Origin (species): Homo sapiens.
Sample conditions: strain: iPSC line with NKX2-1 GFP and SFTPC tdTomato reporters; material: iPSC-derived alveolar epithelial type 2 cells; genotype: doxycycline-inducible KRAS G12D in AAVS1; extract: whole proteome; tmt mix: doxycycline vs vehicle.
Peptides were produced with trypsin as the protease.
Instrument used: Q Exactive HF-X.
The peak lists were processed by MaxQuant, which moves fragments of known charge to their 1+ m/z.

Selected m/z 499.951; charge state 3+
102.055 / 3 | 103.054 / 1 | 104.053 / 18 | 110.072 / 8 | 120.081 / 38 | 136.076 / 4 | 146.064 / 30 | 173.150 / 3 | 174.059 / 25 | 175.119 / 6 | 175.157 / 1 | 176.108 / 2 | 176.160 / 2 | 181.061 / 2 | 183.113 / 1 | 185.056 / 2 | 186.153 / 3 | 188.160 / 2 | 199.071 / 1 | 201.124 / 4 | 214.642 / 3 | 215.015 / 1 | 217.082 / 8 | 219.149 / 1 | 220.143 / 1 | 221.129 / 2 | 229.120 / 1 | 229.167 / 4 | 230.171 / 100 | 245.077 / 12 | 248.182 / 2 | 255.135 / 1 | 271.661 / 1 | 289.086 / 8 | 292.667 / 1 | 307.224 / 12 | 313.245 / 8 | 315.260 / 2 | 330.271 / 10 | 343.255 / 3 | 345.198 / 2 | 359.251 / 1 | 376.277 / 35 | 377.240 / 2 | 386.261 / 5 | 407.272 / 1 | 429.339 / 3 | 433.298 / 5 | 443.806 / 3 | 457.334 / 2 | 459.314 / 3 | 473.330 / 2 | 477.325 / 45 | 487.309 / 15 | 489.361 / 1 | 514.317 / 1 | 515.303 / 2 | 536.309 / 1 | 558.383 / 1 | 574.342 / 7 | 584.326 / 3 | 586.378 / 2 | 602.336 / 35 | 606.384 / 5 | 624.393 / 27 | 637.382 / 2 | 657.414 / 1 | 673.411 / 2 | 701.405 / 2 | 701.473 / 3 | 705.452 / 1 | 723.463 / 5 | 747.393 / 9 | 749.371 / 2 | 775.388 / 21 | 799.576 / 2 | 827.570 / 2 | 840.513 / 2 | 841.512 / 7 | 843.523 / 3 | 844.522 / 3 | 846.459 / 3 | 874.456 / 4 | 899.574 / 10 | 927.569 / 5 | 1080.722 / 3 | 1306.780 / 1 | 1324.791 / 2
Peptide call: [Acetyl]-MDEK[TMT6plex]VFTK[TMT6plex]
P(correct): 0.99
Mods: acetylation on the N-terminus, a TMT 6/10/11-plex tag on K4 and a TMT 6/10/11-plex tag on K8
Elemental formula: C62[13C]8H114N12[15N]2O19S
Explained intensity: 73%
Cleavages seen: 7 of 7
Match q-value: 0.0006
Protein match: Serine/threonine-protein phosphatase 2A catalytic subunit alpha isoform (PPP2CA, P67775)
Residues: 1-8
Measured neutral mass: 1496.831 Da
Annotation:
102.055 Imm-E
104.053 Imm-M
120.081 Imm-F
146.064 a1
174.059 b1
217.082 DE-CO internal
230.171 tag ion
245.077 DE internal
289.086 b2
359.251 y1-NH3
376.277 y1
429.339 K[TMT6plex]V-CO internal
457.334 K[TMT6plex]V internal
459.314 y2-H2O
477.325 y2
487.309 EK[TMT6plex] internal
584.326 DEK[TMT6plex]-H2O internal
586.378 EK[TMT6plex]V internal
602.336 DEK[TMT6plex] internal
606.384 y3-H2O
624.393 y3
701.405 DEK[TMT6plex]V internal
705.452 y4-H2O
723.463 y4
747.393 a4
775.388 b4
846.459 a5
874.456 b5
1080.722 y5
1306.780 y7-H2O
1324.791 y7